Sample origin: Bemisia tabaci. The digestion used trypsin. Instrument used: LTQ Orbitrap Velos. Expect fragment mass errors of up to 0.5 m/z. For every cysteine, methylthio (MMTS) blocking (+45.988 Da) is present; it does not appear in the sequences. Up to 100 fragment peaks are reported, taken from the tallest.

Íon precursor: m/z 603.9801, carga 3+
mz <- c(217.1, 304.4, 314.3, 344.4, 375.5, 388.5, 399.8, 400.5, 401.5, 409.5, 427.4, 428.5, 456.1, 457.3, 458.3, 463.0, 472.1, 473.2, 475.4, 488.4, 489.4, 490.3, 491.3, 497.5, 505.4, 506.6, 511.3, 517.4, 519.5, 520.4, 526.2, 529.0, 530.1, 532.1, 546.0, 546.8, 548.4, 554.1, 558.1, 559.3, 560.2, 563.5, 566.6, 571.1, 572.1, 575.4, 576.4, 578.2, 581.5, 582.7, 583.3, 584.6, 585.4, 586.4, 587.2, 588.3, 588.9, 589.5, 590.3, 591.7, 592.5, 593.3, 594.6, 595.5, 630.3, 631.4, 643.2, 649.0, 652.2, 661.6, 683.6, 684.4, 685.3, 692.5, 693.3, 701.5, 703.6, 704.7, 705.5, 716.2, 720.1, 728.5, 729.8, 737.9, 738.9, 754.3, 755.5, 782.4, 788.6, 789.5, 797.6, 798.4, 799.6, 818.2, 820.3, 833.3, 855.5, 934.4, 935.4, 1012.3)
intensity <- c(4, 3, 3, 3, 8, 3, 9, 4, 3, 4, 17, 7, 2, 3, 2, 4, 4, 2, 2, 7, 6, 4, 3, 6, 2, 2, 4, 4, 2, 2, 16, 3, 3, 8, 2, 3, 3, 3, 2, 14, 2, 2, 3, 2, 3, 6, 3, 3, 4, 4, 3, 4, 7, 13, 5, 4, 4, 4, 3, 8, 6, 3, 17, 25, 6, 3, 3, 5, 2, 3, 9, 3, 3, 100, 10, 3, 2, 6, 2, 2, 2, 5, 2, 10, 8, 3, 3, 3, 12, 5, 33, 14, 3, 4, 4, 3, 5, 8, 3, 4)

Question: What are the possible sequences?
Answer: SEPIPDDNSGPVITAVAK, probability 99%

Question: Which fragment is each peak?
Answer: b2 217.1, b3 314.3, y8^2 399.8, b4 427.4, y12^2 586.4, y7-H2O or y14-H2O^2 683.6, y14^2 692.5, y7 701.5, b7 754.3, y16^2 797.6

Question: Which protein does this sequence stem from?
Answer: Protein disulfide-isomerase (BEMITA_LOCUS10188, A0A9P0F4F9), residues 354 to 371.